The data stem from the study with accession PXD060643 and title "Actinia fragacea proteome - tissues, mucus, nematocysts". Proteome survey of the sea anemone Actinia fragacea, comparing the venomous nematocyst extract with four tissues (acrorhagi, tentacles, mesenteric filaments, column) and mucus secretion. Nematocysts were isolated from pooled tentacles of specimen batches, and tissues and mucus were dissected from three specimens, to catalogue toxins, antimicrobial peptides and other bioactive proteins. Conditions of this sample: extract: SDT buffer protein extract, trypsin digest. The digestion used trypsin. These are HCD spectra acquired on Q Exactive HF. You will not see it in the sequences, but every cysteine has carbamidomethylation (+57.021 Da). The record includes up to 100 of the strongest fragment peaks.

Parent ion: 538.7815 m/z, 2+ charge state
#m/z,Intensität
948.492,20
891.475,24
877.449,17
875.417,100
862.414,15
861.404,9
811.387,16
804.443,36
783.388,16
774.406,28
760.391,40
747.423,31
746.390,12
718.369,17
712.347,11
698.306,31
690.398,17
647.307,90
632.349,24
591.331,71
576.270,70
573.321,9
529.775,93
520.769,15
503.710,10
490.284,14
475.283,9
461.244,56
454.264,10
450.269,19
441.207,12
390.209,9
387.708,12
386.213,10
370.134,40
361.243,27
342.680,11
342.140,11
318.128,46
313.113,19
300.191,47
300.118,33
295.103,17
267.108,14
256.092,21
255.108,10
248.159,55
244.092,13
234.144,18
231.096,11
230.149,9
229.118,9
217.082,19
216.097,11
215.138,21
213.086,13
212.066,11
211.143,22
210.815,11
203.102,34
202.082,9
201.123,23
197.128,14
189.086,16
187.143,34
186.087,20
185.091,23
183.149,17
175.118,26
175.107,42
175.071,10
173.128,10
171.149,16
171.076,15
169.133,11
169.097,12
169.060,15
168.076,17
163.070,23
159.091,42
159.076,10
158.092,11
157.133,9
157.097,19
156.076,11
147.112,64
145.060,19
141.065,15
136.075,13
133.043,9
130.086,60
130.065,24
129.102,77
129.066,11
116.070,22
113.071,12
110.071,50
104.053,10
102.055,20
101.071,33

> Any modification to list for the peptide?
No, none.

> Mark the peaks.
* 147.11 = y(1)
* 248.16 = y(2)
* 361.24 = y(3)
* 490.28 = y(4)
* 591.33 = y(5)
* 690.40 = y(6)
* 747.42 = y(7)
* 804.44 = y(8)
* 891.48 = y(9)
* 948.49 = y(10)
* 186.09 = b(2)
* 129.10 = y(1)-H2O
* 130.09 = y(1)-NH3
* 230.15 = y(2)-H2O
* 573.32 = y(5)-H2O
* 168.08 = b(2)-H2O
* 169.06 = b(2)-NH3
* 255.11 = b(3)-H2O
* 256.09 = b(3)-NH3
* 313.11 = b(4)-NH3
* 370.13 = b(5)-NH3
* 698.31 = b(8)-H2O
* 811.39 = b(9)-H2O
* 101.07 = a(1)
* 158.09 = a(2)
* 529.78 = parent-H2O++
* 202.08 = GSG internal
* 102.06 = E immonium

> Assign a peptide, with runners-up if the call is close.
QGSGGVTELTK, 99%

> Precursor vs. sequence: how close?
m/z (calc) = 538.7828; error = -2.3 ppm.